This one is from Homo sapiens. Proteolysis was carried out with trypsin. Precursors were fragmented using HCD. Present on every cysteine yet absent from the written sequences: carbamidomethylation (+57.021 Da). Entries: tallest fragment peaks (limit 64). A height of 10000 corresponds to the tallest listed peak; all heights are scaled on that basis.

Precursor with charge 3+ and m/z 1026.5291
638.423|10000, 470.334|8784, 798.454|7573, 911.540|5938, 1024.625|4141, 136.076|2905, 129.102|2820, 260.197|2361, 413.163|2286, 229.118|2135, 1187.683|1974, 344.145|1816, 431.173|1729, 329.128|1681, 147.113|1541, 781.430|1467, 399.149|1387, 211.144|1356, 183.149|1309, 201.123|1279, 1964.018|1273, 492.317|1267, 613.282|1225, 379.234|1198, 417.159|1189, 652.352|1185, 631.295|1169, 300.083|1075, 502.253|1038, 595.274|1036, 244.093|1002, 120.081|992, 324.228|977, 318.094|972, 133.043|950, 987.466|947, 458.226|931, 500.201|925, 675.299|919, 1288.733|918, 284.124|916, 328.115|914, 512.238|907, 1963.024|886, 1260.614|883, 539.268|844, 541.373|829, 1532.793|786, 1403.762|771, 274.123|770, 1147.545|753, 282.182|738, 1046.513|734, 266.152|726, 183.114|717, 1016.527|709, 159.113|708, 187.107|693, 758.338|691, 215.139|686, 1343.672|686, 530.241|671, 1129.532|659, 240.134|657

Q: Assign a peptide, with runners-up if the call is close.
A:
#1 IN[Deamidated]DSVTLNEKPFSVEDTYLLCPAPILK (near certain)

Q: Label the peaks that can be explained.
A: 147.113 y1, 260.197 y2, 470.334 y4, 541.373 y5, 638.423 y6, 798.454 y7, 911.540 y8, 1024.625 y9, 1187.683 y10, 1288.733 y11, 1403.762 y12, 1532.793 y13, 1963.024 y17, 229.118 b2, 344.145 b3, 431.173 b4, 530.241 b5, 631.295 b6, 987.466 b9, 129.102 y1-H2O, 781.430 y7-NH3, 413.163 b4-H2O, 512.238 b5-H2O, 613.282 b6-H2O, 201.123 a2, 502.253 a5, 159.113 int SV-CO, 183.149 int PI-CO, 187.107 int SV, 211.144 int PI, 215.139 int TL, 244.093 int NE, 266.152 int PAP, 274.123 int LC, 282.182 int API, 300.083 int N[Deamidated]DS-H2O, 318.094 int N[Deamidated]DS, 324.228 int PIL, 329.128 int CPA, 379.234 int PAPI, 417.159 int N[Deamidated]DSV, 458.226 int TLNE, 492.317 int PAPIL, 675.299 int PFSVED, 120.081 immonium F, 133.043 immonium C(cam), 136.076 immonium Y, 1964.018 y17 13C

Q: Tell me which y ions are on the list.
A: y1, y2, y4, y5, y6, y7, y8, y9, y10, y11, y12, y13 and y17.

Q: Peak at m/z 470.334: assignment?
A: m/z 470.334: y4, the last 4 residues (PILK), charge 1+.

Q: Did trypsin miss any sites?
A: None were missed.

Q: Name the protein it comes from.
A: Anthrax toxin receptor 1 (ANTXR1, Q9H6X2), residues 261 to 287.